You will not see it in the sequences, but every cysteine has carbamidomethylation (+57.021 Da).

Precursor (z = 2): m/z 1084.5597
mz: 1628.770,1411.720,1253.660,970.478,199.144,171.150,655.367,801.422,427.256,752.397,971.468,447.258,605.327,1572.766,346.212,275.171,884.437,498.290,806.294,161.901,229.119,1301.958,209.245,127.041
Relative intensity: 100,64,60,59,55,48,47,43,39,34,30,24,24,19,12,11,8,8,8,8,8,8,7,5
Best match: VVLDLGCGTGILSMFSATAGAK, 0.99
Precursor error: +1.4 ppm
Bond coverage: 11 of 21
Measured neutral mass: 2167.105 Da
Order not fixed by the main ion series: L3-D4, G6-C7, G8-T9, G10-L12, S13-M14, S16-A17, G20-K22
Peak identities:
171.15  a2
199.14  b2
229.12  internal LD
275.17  y3
346.21  y4
427.26  b4
447.26  y5
605.33  y7
752.40  y8
970.48  y10
1253.66  y13
1411.72  y15
1628.77  y17

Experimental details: Species listed for the study: Spodoptera frugiperda and Trichoplusia ni. The sample: strain: High Five; material: cells; extract: tryptic peptides, high pH reversed-phase prefractionated; method: MaxQuant Andromeda peak list, HCD FTMS. Peptides were generated by digestion with trypsin. Processing: isotope clusters collapsed and converted to charge 1; other peaks left as measured.